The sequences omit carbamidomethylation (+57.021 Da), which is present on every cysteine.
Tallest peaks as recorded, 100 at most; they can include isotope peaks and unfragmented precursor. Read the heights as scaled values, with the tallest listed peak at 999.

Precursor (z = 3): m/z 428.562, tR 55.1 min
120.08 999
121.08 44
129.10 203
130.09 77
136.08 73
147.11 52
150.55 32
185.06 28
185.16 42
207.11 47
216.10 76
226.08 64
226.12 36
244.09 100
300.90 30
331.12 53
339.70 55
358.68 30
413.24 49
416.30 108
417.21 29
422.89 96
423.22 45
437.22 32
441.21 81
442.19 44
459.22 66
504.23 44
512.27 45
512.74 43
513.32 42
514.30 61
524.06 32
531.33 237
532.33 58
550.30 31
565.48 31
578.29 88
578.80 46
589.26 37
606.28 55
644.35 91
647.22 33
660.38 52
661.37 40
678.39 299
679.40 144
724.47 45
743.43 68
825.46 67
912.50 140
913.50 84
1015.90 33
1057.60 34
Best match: KNESFFDRLK
Confidence in the match: 99%
Modified residues: none
Calculated monoisotopic mass: 1282.6670 Da
Backbone bonds with an ion: 8 of 9
From protein: Zinc finger protein 91-like isoform X1 (LOC113500940, A0A7E5WAF0)
Position in protein: 439-448
Order not shown by the fragments: N2-E3
Fragment ions: 147.11 y1, 416.30 y3, 531.33 y4, 678.39 y5, 339.70 y5(2+), 825.46 y6, 413.24 y6(2+), 912.50 y7, 578.29 y9(2+), 459.22 b4, 606.28 b5, 512.74 b8(2+), 129.10 y1-18, 130.09 y1-17, 513.32 y4-18, 514.30 y4-17, 660.38 y5-18, 661.37 y5-17, 512.27 y8-18(2+), 226.12 b2-17, 441.21 b4-18, 442.19 b4-17, 589.26 b5-17, 504.23 b8-17(2+), 422.89 precursor-17(3+), 216.10 int(NE-28), 226.08 int(NE-18), 244.09 int(NE), 331.12 int(NES), 120.08 immonium F, 121.08 immonium F+i, 423.22 precursor-17(3+)+i, 532.33 y4+i, 578.80 y9(2+)+i, 679.40 y5+i, 913.50 y7+i

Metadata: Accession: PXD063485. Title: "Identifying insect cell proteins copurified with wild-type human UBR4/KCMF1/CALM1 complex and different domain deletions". Sampled organism(s): Trichoplusia ni. Digestion enzyme: trypsin. The instrument in this experiment was Orbitrap Exploris 480; ions were fragmented by HCD.